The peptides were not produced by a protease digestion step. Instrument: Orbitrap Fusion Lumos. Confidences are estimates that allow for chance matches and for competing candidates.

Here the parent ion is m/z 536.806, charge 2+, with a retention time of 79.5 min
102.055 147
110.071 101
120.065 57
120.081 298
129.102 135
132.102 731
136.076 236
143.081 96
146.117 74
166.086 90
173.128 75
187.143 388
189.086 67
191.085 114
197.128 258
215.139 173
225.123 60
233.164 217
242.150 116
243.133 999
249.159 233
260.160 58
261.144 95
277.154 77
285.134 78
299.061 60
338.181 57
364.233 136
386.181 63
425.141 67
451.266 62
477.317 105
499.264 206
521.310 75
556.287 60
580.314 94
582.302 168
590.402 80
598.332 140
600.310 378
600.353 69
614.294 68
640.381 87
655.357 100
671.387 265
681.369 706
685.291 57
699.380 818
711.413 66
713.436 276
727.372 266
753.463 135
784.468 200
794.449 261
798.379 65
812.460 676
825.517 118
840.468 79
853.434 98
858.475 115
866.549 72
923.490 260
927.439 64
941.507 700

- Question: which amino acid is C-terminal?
  It is leucine or isoleucine (L/I).

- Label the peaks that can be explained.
  132.102 -> y1+ +L, 261.144 -> y2+ +E, 858.475 -> y7+, 215.139 -> b2+ +TL, 499.264 -> b4+ +FH, 600.310 -> b5+ +T, 699.380 -> b6+ +V, 812.460 -> b7+ +L, 941.507 -> b8+ +E, 243.133 -> y2-H2O+, 197.128 -> b2-H2O+, 582.302 -> b5-H2O+, 681.369 -> b6-H2O+, 794.449 -> b7-H2O+, 923.490 -> b8-H2O+, 187.143 -> a2+, 671.387 -> a6+, 784.468 -> a7+, 285.134 -> int FH, 338.181 -> int HTV, 386.181 -> int FHT, 451.266 -> int HTVL, 102.055 -> immonium E, 110.071 -> immonium H, 120.081 -> immonium F

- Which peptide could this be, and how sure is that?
  TLFHTVLEL
Assignment confidence: 99%

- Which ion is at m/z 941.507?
  What appears at m/z 941.507 is b8+, namely the first 8 residues (TLFHTVLE), charge 1+.

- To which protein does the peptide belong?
  Rho GTPase-activating protein 31 (ARHGAP31, Q2M1Z3, Homo sapiens), residues 282 to 290.

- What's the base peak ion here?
  What appears at m/z 243.133 is y2-H2O+, namely the last 2 residues (EL), charge 1+ after loss of water.